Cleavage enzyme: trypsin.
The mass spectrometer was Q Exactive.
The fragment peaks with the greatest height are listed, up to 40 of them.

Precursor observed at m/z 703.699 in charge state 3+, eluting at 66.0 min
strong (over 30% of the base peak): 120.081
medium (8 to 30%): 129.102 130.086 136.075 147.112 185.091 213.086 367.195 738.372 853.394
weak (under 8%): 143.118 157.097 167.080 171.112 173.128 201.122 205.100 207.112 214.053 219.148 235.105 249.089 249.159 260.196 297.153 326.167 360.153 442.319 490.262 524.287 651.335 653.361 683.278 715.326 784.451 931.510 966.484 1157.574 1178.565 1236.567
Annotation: 147.112 = y1 +K | 367.195 = y3 +GY | 651.335 = y6 +GNI | 738.372 = y7 +S | 853.394 = y8 +N(+0.98) | 966.484 = y9 +L | 1178.565 = y11 +PD | 784.451 = b7 | 931.510 = b8 +F | 129.102 = y1-H2O | 130.086 = y1-NH3 | 326.167 = b3-NH3 | 653.361 = b6-H2O | 143.118 = internal IG-CO | 171.112 = internal IG | 185.091 = internal PD-CO | 213.086 = internal PD | 360.153 = internal FPD | 120.081 = imm(F) | 136.075 = imm(Y)
Peptide call: DKVNTLIFPDLN(+0.98)SGNIGYK, 0.90
Modified residues: deamidation on N12
Formula: C95H149N23O31
Theoretical neutral mass: 2108.0790 Da
Intensity explained: 77%
Cleavages seen: 8 of 18
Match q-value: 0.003
Protein match: Phosphate acetyltransferase (HMPREF9195_00377, A0AA87NUD3)